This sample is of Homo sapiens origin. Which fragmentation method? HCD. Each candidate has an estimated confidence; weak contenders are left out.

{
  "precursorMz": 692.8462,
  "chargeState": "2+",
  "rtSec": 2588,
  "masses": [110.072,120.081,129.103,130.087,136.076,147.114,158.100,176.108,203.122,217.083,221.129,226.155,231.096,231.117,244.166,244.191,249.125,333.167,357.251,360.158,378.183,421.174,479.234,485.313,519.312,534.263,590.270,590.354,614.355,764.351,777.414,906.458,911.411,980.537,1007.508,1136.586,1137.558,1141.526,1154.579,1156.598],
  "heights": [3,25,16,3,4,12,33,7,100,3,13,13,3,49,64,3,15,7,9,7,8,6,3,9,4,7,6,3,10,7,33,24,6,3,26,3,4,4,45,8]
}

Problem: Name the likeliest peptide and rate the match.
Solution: MVFTEYEQIPK
Est. probability: 0.99

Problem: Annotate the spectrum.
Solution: 120.081 is imm. F, 129.103 is y1-H2O, 130.087 is y1-NH3, 136.076 is imm. Y, 147.114 is y1, 203.122 is a2, 221.129 is FT-CO internal, 226.155 is y2-H2O, 231.117 is b2, 244.166 is y2, 249.125 is FT internal, 357.251 is y3, 378.183 is b3, 421.174 is YEQ internal, 479.234 is b4, 485.313 is y4, 590.270 is b5-H2O, 614.355 is y5, 777.414 is y6, 906.458 is y7, 1007.508 is y8, 1137.558 is y9-NH3, 1141.526 is b9, 1154.579 is y9

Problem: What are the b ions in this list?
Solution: b2, b3, b4 and b9.

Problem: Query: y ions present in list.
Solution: y1, y2, y3, y4, y5, y6, y7, y8 and y9.

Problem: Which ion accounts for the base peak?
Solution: Ion a2 is the peak at m/z 203.122: the first 2 residues (MV), charge 1+, minus CO.

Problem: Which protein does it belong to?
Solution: Tyrosine-protein phosphatase non-receptor type 14 (PTPN14, Q15678), residues 908 to 918.